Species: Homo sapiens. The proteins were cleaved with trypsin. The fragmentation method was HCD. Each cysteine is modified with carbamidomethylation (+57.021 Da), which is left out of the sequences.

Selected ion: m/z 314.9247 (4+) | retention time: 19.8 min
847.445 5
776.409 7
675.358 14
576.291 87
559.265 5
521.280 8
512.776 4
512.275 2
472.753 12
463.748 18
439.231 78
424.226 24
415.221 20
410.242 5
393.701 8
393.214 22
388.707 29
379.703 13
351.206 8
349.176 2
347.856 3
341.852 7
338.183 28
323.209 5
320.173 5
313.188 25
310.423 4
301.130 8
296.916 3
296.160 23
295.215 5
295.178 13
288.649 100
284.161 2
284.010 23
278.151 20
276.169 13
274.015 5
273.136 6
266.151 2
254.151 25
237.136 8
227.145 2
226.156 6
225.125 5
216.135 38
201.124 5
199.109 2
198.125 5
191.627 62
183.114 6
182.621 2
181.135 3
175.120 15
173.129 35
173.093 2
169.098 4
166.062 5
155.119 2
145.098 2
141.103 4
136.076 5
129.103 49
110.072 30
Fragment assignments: 110.07: immonium H; 136.08: immonium Y; 141.10: internal PA-CO; 145.10: internal AT-CO; 169.10: internal PA; 173.09: internal AT; 173.13: internal TV-CO; 175.12: y1; 183.11: internal TV-H2O; 198.13: b2-H2O; 199.11: b2-NH3; 201.12: internal TV; 216.14: b2; 226.16: internal KP; 237.14: internal VH; 266.15: internal PPA; 273.14: internal HY-CO; 276.17: y2; 288.65: y4++; 295.18: b3-H2O; 296.16: b3-NH3; 301.13: internal HY; 310.42: parent-H2O++++; 313.19: b3; 323.21: internal KPP; 338.18: y5++; 347.86: y9+++; 379.70: y6-H2O++; 388.71: y6++; 393.21: b4-NH3; 410.24: b4; 415.22: y7-H2O++; 424.23: y7++; 439.23: y3; 463.75: y8-H2O++; 472.75: y8++; 512.28: y9-H2O++; 521.28: y9++; 559.27: y4-NH3; 576.29: y4; 675.36: y5; 776.41: y6; 847.45: y7
Possible sequences:
1. SKPPATVHYTR 0.95
Modified residues: none | Elemental formula: C56H89N17O16 | Theoretical neutral mass: 1255.6673 Da | Bond coverage: 9 of 10 | Protein: Intraflagellar transport protein 46 homolog (IFT46, Q9NQC8) | Position in protein: 192-202 | Neutral mass: 1255.670 Da